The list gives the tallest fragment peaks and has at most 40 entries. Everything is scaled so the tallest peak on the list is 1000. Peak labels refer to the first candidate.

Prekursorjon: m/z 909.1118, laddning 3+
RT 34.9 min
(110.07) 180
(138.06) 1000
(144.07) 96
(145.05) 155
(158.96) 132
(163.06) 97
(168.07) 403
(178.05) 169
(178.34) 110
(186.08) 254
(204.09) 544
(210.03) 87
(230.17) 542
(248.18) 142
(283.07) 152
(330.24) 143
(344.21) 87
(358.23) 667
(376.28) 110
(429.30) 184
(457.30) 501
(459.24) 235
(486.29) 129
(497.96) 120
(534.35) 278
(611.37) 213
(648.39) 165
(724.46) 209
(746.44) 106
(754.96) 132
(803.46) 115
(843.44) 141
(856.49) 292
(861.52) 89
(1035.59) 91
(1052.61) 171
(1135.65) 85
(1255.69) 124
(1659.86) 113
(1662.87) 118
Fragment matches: y1 at 376.28 | y3 at 534.35 | y4 at 648.39 | y8 at 1052.61 | b1 at 358.23 | b2 at 457.30 | b4 at 611.37 | b5 at 724.46 | b6 at 861.52 | y8-NH3 at 1035.59 | a1 at 330.24 | a2 at 429.30 | ox HexNAc fragment at 138.06 | ox HexNAc fragment at 144.07 | ox HexNAc-2H2O at 168.07 | ox HexNAc-H2O at 186.08 | ox HexNAc at 204.09 | Y0^2 at 754.96 | Y1^2 at 856.49 | Imm-H at 110.07 | tag ion at 230.17
Possible peptides:
1) (+229.16)-QVPGLHN(+1216.42)GTK(+229.16) (high, 90%)
Chemical formula: C107[13C]8H191N19[15N]2O53
Theoretical neutral mass: 2724.3105 Da
Error: +1.1 ppm
Matched intensity: 72%
Measured neutral mass: 2724.314 Da

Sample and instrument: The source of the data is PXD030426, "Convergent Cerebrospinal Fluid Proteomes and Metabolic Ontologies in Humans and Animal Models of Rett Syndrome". Organisms in this study: Homo sapiens and Rattus norvegicus. Protease for the digest: trypsin. Instrument used: Orbitrap Fusion Lumos. Fragmentation used: HCD.